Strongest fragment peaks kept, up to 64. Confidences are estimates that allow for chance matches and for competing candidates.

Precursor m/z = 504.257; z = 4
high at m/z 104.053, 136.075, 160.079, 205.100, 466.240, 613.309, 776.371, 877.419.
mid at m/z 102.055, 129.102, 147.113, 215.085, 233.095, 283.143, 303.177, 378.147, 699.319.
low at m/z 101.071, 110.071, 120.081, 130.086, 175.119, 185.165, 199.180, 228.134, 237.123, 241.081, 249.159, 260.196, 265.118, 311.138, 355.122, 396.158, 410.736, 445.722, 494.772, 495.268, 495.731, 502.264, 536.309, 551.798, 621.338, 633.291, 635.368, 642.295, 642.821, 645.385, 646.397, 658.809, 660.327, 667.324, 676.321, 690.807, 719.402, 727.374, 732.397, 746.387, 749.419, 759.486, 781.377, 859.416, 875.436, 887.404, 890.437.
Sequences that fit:
#1 ALTALSD(-h2o)EEVIYKEEHGK, very low, 10%
#2 ALT(-h2o)ALSDEEVIYKEEHGK, very low, 10%
#3 ALTALS(-h2o)DEEVIYKEEHGK, very low, 5%
#4 ALTALSDE(-h2o)EVIYKEEHGK, very low, 5%
#5 none of these, moderate, 70%
Precursor neutral mass: 2012.999 Da
Ions assigned for the leading candidate:
136.075 → imm Y
129.102 → y1-H2O
147.113 → y1
102.055 → imm E
130.086 → y1-NH3
445.722 → y7 2+
502.264 → y8 2+
890.437 → y7
727.374 → y6
551.798 → y9 2+
110.071 → imm H

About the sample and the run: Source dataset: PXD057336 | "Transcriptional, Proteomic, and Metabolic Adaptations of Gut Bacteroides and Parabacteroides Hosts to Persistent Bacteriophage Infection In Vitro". Enzyme used for proteolysis: trypsin. Setup: Orbitrap Exploris 480, HCD.